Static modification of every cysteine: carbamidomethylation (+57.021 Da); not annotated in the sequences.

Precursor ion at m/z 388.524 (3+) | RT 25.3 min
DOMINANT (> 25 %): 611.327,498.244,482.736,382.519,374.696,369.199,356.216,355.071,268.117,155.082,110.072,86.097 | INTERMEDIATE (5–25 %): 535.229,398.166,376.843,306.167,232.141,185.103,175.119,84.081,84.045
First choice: QAESHLEHGR
Confidence: medium
Not ruled out: QASEHLEHGR (very low)
Neutral mass: 1162.550 Da
Peak assignments for the first candidate:
- 84.05: imm(E-H2O)
- 86.10: imm(L/I)
- 110.07: imm(H)
- 175.12: y(1)
- 185.10: y(3)^2
- 232.14: y(2)
- 268.12: b(5)-H2O^2
- 306.17: y(5)^2
- 369.20: y(3)
- 374.70: y(6)^2
- 382.52: precursor-H2O^3
- 398.17: b(4)-H2O
- 482.74: y(8)^2
- 498.24: y(4)
- 535.23: b(5)-H2O
- 611.33: y(5)

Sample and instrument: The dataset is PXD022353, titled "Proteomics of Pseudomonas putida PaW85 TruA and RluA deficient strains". Sample from Pseudomonas putida KT2440. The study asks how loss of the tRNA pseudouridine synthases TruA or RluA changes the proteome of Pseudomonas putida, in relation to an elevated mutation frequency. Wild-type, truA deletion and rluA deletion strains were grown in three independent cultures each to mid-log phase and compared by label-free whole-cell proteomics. Recorded for this sample: strain: PaW85 (KT2440 isogenic); material: whole cells; genotype: truA deletion; medium: M9 glucose + casamino acids; time: mid-log phase. Protease for the digest: trypsin. The instrument used was LTQ Orbitrap XL.